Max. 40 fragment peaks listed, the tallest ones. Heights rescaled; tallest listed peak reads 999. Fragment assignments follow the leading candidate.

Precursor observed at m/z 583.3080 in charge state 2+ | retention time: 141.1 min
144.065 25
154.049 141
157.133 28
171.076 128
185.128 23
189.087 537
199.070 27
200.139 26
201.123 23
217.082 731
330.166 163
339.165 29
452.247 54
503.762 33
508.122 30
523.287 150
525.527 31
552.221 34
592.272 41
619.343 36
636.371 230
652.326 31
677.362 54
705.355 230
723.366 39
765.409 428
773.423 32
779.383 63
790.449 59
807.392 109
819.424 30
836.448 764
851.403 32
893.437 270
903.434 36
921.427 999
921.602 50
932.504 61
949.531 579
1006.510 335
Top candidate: no reliable match

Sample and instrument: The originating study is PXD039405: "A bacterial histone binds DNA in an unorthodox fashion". The sample: organism: Bdellovibrio bacteriovorus; material: cells; extract: whole cell extract; method: Q Exactive, HCD, 120 min gradient. The proteins underwent trypsin digestion. Frag. method: HCD.